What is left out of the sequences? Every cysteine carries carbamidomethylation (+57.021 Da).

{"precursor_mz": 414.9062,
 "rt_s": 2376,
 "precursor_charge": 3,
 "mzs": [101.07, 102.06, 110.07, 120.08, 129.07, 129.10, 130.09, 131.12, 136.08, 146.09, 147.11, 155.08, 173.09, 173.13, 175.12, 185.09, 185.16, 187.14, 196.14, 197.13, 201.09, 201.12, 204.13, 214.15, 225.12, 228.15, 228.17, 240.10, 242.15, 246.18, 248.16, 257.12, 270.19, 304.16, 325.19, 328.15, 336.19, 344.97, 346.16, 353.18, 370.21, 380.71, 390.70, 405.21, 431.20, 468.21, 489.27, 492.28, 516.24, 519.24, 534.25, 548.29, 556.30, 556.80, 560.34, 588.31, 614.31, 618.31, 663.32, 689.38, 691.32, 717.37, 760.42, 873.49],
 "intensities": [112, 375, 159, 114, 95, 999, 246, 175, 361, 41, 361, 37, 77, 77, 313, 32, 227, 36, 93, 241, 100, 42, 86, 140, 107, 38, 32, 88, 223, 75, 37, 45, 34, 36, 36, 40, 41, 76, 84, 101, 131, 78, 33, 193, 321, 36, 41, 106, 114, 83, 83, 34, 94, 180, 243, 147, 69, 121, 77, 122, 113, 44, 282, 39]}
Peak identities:
y_1 147.11
y_2 246.18
y_5 560.34
y_6 689.38
y_7 760.42
y_7++ 380.71
y_8 873.49
b_2 242.15
b_3 370.21
y_1-H2O 129.10
y_1-NH3 130.09
y_2-H2O 228.17
y_6-H2O++ 336.19
y_9-H2O++ 492.28
y_10-H2O++ 556.30
y_10-NH3++ 556.80
b_2-NH3 225.12
b_3-NH3 353.18
a_2 214.15
immonium Q 101.07
immonium E 102.06
Plausible peptides:
#1 IQQIAEGEKVK (99%)
Mass error: -0.9 ppm
Share of listed intensity explained: 49%
Cleavages seen: 7 of 10
Residues whose order the peaks leave open: I1-Q2, G7-K9

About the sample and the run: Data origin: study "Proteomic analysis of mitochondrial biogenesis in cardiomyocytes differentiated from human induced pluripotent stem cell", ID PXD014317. Species in the dataset: Homo sapiens and Mus musculus. Protease used: trypsin. Analysis was carried out on Q Exactive.